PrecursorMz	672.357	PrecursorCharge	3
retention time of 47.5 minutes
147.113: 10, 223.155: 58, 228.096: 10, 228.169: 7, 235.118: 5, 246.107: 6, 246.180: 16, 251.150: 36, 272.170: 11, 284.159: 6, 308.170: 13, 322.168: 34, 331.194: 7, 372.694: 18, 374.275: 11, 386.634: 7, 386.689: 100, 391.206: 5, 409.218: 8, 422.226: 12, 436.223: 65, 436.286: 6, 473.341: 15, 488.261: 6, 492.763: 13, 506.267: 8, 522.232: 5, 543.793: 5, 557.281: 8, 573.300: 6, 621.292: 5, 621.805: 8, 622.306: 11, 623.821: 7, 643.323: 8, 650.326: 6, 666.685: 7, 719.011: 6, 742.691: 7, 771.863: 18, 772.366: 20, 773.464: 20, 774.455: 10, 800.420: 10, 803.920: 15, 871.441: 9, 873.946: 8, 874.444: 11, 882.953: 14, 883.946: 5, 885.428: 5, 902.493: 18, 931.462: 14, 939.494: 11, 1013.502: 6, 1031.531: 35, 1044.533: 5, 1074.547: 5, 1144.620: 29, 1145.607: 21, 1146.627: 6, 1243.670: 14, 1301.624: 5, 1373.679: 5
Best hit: HIGTPHEVLEEGQDVKVK
ID confidence: confident
Mods: none | Matched intensity: 76% | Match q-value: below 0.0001 | Order taken from the database: Q13-D14
Interpreted peaks: y1 (147.113) | a2 (223.155) | y2-H2O (228.169) | int. PH (235.118) | y2 (246.180) | b2 (251.150) | b3 (308.170) | b6++ (322.168) | y3 (374.275) | b7++ (386.689) | b4-H2O (391.206) | b4 (409.218) | b8++ (436.223) | y4 (473.341) | b5-H2O (488.261) | b9++ (492.763) | b5 (506.267) | b10++ (557.281) | b11++ (621.805) | b11++ isotope (622.306) | b6 (643.323) | b12++ (650.326) | prec-NH3+++ (666.685) | b14++ (771.863) | b7 (772.366) | y7 (773.464) | y14++ (803.920) | b8 (871.441) | y16-H2O++ (873.946) | y16-NH3++ (874.444) | y16++ (882.953) | b16++ (885.428) | y8 (902.493) | y17++ (939.494) | y9 (1031.531) | y10 (1144.620) | y11 (1243.670)

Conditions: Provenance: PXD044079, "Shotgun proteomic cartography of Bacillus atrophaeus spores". The biological material was derived from Bacillus atrophaeus ATCC 9372. Proteolytic enzyme: trypsin. Acquired on Q Exactive HF.